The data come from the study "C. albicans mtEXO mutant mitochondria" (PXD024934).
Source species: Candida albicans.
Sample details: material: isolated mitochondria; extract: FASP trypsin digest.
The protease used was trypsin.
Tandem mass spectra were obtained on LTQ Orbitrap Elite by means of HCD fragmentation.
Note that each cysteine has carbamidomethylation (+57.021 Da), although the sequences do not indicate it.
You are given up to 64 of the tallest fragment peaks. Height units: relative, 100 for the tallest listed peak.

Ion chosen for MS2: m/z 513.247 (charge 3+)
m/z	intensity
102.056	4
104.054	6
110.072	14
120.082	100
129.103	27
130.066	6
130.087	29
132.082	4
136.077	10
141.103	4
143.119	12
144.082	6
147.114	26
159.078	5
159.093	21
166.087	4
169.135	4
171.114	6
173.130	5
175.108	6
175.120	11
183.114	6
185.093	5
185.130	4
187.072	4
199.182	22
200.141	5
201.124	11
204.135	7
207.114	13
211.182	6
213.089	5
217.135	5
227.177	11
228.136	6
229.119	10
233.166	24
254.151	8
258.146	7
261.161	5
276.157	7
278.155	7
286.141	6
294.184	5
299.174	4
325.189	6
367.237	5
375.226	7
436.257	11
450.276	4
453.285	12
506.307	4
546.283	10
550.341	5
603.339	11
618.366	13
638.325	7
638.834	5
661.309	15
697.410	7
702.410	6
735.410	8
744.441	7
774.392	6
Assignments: 110.072 (imm. H), 120.082 (imm. F), 159.093 (imm. W), 175.108 (a2), 175.120 (y1), 185.093 (b2-H2O), 546.283 (y4), 661.309 (y5), 774.392 (y6)
Best candidate: TTWNNFIDSFHR, 90%
Mods: none | Elemental formula: C70H96N20O20 | Backbone bonds with an ion: 4 of 11 | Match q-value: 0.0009 | From protein: Amino acid permease/ SLC12A domain-containing protein (GNP2, A0A1D8PU37) | Protein's organism: Candida albicans | Neutral mass: 1536.719 Da